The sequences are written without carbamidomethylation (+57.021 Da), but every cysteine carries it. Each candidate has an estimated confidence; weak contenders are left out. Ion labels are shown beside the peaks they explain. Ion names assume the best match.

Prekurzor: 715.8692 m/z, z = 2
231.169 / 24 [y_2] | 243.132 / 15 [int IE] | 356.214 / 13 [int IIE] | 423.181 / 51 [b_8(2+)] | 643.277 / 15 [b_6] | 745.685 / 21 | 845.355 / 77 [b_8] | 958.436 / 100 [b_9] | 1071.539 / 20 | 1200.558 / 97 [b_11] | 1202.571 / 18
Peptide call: RGDNAEMAIIELV
P(correct): 90%
Modifications: none
Formula: C60H103N17O21S
Monoisotopic mass: 1429.7235 Da
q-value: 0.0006
Neutral mass: 1429.724 Da

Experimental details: Hand-picked colonies rinsed in filtered seawater, collected on 0.2 µm filters and flash frozen; SDS protein extraction, tube-gel trypsin digestion; 4 h C18 nanoLC gradient on a Q Exactive HF, MS1 m/z 380-1280, data-dependent acquisition. Experimental condition: organism: Trichodesmium; material: colonies of mixed morphology; setting: open ocean surface, subtropical Atlantic; extract: SDS protein extract, tryptic digest. For digestion, trypsin was used. Instrument used: Q Exactive HF.